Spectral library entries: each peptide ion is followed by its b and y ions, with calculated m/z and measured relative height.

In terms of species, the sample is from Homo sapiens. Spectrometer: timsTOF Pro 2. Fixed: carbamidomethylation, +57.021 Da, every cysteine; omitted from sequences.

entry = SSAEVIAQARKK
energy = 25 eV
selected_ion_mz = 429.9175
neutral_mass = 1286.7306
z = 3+
375.151 (rel. int. 298) [b4]
407.767 (rel. int. 190) [y7++]
457.301 (rel. int. 522) [y8++]
502.346 (rel. int. 210) [y4]
521.822 (rel. int. 495) [y9++]
557.341 (rel. int. 366) [y10++]
600.857 (rel. int. 475) [y11++]
630.405 (rel. int. 434) [y5]
701.442 (rel. int. 1000) [y6]
814.526 (rel. int. 142) [y7]
913.594 (rel. int. 407) [y8]

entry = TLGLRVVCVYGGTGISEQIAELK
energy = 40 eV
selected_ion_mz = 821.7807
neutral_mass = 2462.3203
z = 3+
215.139 (rel. int. 658) [b2]
389.239 (rel. int. 342) [y3]
450.260 (rel. int. 167) [b8++]
460.277 (rel. int. 423) [y4]
499.794 (rel. int. 536) [b9++]
544.303 (rel. int. 446) [y10++]
573.361 (rel. int. 275) [y5]
594.827 (rel. int. 117) [y11++]
640.414 (rel. int. 315) [b6]
651.849 (rel. int. 703) [y13++]
688.871 (rel. int. 545) [b13++]
701.419 (rel. int. 374) [y6]
717.382 (rel. int. 392) [b14++]
733.380 (rel. int. 514) [y14++]
739.482 (rel. int. 1000) [b7]
773.924 (rel. int. 374) [b15++]
782.914 (rel. int. 613) [y15++]
817.440 (rel. int. 441) [b16++]
830.462 (rel. int. 153) [y7]
881.961 (rel. int. 504) [b17++]
899.513 (rel. int. 721) [b8]
917.494 (rel. int. 428) [y8]
945.991 (rel. int. 536) [b18++]
998.582 (rel. int. 396) [b9]
1002.533 (rel. int. 437) [b19++]
1030.578 (rel. int. 293) [y9]
1087.599 (rel. int. 648) [y10]
1125.102 (rel. int. 378) [y21++]
1161.645 (rel. int. 171) [b10]
1188.647 (rel. int. 194) [y11]
1218.666 (rel. int. 252) [b11]
1245.668 (rel. int. 270) [y12]
1275.688 (rel. int. 288) [b12]
1302.690 (rel. int. 225) [y13]
1433.757 (rel. int. 162) [b14]
1465.753 (rel. int. 207) [y14]

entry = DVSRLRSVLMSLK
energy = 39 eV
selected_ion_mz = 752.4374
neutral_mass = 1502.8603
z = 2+
260.197 (rel. int. 1000) [y2]
458.236 (rel. int. 553) [b4]
478.269 (rel. int. 824) [y4]
690.422 (rel. int. 647) [y6]
727.421 (rel. int. 859) [b6]
777.454 (rel. int. 670) [y7]

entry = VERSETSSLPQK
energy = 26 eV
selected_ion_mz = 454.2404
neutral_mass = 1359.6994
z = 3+
275.171 (rel. int. 250) [y2]
372.224 (rel. int. 620) [y3]
472.251 (rel. int. 164) [b4]
566.801 (rel. int. 317) [y10++]
601.294 (rel. int. 1000) [b5]
631.323 (rel. int. 395) [y11++]
659.372 (rel. int. 211) [y6]
702.342 (rel. int. 253) [b6]
760.420 (rel. int. 161) [y7]
789.374 (rel. int. 303) [b7]
876.406 (rel. int. 131) [b8]

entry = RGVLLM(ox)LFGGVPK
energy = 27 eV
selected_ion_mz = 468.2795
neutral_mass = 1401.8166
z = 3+
244.166 (rel. int. 539) [y2]
313.198 (rel. int. 820) [b3]
400.255 (rel. int. 1000) [y4]
426.282 (rel. int. 485) [b4]
457.277 (rel. int. 461) [y5]
539.366 (rel. int. 503) [b5]
604.345 (rel. int. 605) [y6]
686.402 (rel. int. 497) [b6]
717.429 (rel. int. 371) [y7]
799.486 (rel. int. 551) [b7]
864.465 (rel. int. 461) [y8]
1060.597 (rel. int. 407) [b10]

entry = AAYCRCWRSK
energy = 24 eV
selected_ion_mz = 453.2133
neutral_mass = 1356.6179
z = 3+
234.145 (rel. int. 165) [y2]
526.747 (rel. int. 599) [y7++]
608.279 (rel. int. 543) [y8++]
643.798 (rel. int. 1000) [y9++]
736.356 (rel. int. 113) [y5]

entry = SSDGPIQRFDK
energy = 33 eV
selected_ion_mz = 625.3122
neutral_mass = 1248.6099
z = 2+
347.120 (rel. int. 491) [b4]
557.257 (rel. int. 715) [b6]
565.309 (rel. int. 457) [y4]
693.368 (rel. int. 983) [y5]
806.452 (rel. int. 552) [y6]
841.416 (rel. int. 448) [b8]
903.505 (rel. int. 621) [y7]
960.526 (rel. int. 1000) [y8]
988.485 (rel. int. 750) [b9]
1075.553 (rel. int. 681) [y9]
1103.512 (rel. int. 431) [b10]
1162.585 (rel. int. 164) [y10]

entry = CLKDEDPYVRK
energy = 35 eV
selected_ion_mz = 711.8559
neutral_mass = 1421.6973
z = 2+
303.214 (rel. int. 1000) [y2]
517.244 (rel. int. 644) [b4]
565.346 (rel. int. 529) [y4]
646.286 (rel. int. 312) [b5]
662.398 (rel. int. 630) [y5]
761.313 (rel. int. 357) [b6]
906.468 (rel. int. 382) [y7]
1021.495 (rel. int. 210) [y8]
1120.498 (rel. int. 153) [b9]
1149.590 (rel. int. 503) [y9]
1262.674 (rel. int. 306) [y10]

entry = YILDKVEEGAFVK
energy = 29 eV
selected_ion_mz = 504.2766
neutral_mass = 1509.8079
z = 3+
503.782 (rel. int. 976) [y9++]
521.308 (rel. int. 484) [y5]
561.295 (rel. int. 968) [y10++]
617.838 (rel. int. 686) [y11++]
650.351 (rel. int. 750) [y6]
674.380 (rel. int. 1000) [y12++]
732.429 (rel. int. 419) [b6]
779.393 (rel. int. 686) [y7]
861.472 (rel. int. 959) [b7]
878.462 (rel. int. 468) [y8]
1006.557 (rel. int. 855) [y9]
1121.584 (rel. int. 871) [y10]